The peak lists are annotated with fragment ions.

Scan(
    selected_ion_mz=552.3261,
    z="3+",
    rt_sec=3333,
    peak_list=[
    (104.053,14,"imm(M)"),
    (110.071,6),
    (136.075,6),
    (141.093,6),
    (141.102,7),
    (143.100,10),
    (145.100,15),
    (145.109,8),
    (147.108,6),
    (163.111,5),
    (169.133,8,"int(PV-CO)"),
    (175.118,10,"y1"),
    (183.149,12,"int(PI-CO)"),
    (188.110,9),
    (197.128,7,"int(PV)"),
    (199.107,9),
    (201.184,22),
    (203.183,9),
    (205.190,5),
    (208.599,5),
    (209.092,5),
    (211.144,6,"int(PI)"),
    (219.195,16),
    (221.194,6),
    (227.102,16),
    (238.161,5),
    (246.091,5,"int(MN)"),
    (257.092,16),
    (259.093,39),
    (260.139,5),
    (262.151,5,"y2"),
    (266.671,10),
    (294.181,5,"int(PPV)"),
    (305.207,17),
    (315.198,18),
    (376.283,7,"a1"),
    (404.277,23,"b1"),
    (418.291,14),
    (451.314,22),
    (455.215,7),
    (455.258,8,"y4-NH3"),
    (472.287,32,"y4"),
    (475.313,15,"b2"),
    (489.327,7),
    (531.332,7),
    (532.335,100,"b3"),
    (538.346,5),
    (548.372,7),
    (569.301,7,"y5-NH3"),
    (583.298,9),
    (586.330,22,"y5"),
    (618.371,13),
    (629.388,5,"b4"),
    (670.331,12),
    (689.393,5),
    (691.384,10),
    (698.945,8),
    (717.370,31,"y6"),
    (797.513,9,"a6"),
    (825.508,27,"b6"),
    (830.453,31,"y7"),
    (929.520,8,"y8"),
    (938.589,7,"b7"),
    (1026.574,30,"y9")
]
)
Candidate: [iTRAQ8plex]-VAGPPVIMNPISR (confidence 0.99)
Modified residues: an iTRAQ 8-plex tag on the N-terminus
Molecular formula: C67[13C]7H127N20[15N]O19S
Theoretical neutral mass: 1653.9543 Da
Intensity explained: 52%
Bonds covered: 11 of 12
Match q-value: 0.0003
Measured neutral mass: 1653.956 Da

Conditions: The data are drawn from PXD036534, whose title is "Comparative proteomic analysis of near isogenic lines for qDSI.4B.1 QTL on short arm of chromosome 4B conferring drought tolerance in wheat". The sample analysed here came from Triticum aestivum. Flag leaf protein extracted in SDS buffer, chloroform/methanol precipitated, trypsin digested, reduced/alkylated (TCEP/MMTS), iTRAQ 8-plex labelled and pooled; high-pH C18 fractionation into 12 fractions; nanoLC C18 on Q Exactive HF, data-dependent MS/MS. Sample conditions: strain: near-isogenic line pair qDSI.4B.1-8; material: flag leaf; time: 7 days after anthesis; fraction: 8. Digestion of the proteins employed trypsin. Run on Q Exactive HF.